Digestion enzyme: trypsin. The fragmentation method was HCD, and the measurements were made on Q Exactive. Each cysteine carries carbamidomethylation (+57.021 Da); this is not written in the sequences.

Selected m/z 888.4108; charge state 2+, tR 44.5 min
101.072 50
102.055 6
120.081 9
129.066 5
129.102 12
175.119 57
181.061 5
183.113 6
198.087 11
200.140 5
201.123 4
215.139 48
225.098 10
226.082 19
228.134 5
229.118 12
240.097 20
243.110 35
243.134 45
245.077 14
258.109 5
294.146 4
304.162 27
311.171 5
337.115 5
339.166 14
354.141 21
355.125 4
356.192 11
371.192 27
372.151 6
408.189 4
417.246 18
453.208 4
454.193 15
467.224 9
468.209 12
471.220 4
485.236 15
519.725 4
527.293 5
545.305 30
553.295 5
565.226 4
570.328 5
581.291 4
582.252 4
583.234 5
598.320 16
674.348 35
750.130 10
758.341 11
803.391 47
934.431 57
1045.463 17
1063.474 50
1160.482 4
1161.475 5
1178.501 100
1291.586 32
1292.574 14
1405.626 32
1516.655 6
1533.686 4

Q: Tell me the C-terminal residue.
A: Arginine (R).

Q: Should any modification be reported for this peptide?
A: No, there is none to report.

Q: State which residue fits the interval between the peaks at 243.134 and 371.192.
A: Here the gap is 128.058, a match for glutamine (Q) with its residue mass of 128.059.

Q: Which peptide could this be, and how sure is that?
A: LEQNLDEMEEQLER
Confidence: 0.99

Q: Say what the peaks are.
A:
1178.501 → y9
175.119 → y1
934.431 → y7
101.072 → Q immonium
1063.474 → y8
215.139 → a2
803.391 → y6
243.134 → b2
243.110 → internal-QN
674.348 → y5
1291.586 → y10
1405.626 → y11
545.305 → y4
371.192 → b3
304.162 → y2
354.141 → internal-EQN-H2O
240.097 → internal-EQ-H2O
417.246 → y3
1045.463 → y8-H2O
598.320 → b5
485.236 → b4
245.077 → internal-DE
229.118 → internal-LD
468.209 → b4-NH3
356.192 → internal-QNL
758.341 → y12-H2O²⁺
467.224 → b4-H2O
102.055 → E immonium
372.151 → internal-EQN
1516.655 → y12-NH3
258.109 → internal-EQ
527.293 → y4-H2O
570.328 → a5
228.134 → internal-NL
200.140 → internal-NL-CO
1161.475 → y9-NH3
1160.482 → y9-H2O
1533.686 → y12
471.220 → internal-QNLD
581.291 → b5-NH3
201.123 → internal-LD-CO

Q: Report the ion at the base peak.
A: That's y9 at m/z 1178.501, in other words the last 9 residues (DEMEEQLER), charge 1+.

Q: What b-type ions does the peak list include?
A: b2, b3, b4 and b5.

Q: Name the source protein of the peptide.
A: Myosin heavy chain (BOX15_Mlig030327g1, A0A267EE99), residues 1024 to 1037; it is shared, with other genes numbering 4.

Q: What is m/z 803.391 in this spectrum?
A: m/z 803.391 is assigned as y6, that is, the last 6 residues (EEQLER), charge 1+.